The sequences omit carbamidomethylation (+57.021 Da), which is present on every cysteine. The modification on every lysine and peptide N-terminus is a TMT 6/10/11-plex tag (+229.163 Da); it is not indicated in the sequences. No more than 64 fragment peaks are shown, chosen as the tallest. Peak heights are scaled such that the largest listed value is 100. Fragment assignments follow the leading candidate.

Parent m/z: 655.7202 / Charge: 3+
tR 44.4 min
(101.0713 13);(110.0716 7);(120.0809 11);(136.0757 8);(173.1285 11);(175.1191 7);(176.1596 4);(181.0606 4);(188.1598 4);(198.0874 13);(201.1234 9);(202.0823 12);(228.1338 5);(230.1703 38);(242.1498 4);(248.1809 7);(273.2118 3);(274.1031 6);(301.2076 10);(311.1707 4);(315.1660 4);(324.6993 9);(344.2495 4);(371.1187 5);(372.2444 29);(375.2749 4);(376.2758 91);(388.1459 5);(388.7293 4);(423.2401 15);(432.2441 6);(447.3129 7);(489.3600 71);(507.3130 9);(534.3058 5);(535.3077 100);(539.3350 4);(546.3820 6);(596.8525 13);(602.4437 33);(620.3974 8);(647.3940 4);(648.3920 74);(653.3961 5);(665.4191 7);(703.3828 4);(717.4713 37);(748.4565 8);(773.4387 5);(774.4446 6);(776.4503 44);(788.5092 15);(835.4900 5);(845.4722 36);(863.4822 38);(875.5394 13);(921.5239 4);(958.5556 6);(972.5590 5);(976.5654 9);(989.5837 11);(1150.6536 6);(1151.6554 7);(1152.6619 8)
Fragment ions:
376.2758 y1+
489.3600 y2+
602.4437 y3+
717.4713 y4+
788.5092 y5+
875.5394 y6+
989.5837 y7+
301.2076 b1+
372.2444 b2+
535.3077 b3+
648.3920 b4+
776.4503 b5+
863.4822 b6+
976.5654 b7+
972.5590 y7-NH3+
845.4722 b6-H2O+
958.5556 b7-H2O+
273.2118 a1+
344.2495 a2+
507.3130 a3+
620.3974 a4+
748.4565 a5+
835.4900 a6+
173.1285 int(SL-CO)
201.1234 int(SL)
202.0823 int(NS)
228.1338 int(LN)
242.1498 int(LQ)
274.1031 int(SAD)
315.1660 int(SLN)
388.1459 int(NSAD)
101.0713 Imm-Q
136.0757 Imm-Y
230.1703 intact tag
Shortlist: {"AAYLQSLNSADLLK": "very strong, 99%"}
PTMs: only the fixed ones
Chemical formula: C83[13C]8H151N19[15N]2O26
Monoisotopic mass: 1964.1348 Da
Mass error: +2.0 ppm
Matched intensity: 80%
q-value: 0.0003
Precursor neutral mass: 1964.139 Da
Order not fixed by the main ion series: none

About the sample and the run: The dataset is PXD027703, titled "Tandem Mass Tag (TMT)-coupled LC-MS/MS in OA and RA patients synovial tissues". Source organism: Homo sapiens. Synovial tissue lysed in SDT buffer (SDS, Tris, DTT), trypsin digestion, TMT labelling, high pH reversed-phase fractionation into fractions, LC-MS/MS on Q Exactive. Recorded for this sample: run type: fraction series; material: synovial tissue; mixed groups: rheumatoid arthritis pools and osteoarthritis pools; extract: high pH reversed-phase peptide fraction. Proteolysis was carried out with trypsin. MS/MS on Q Exactive, fragmentation by HCD.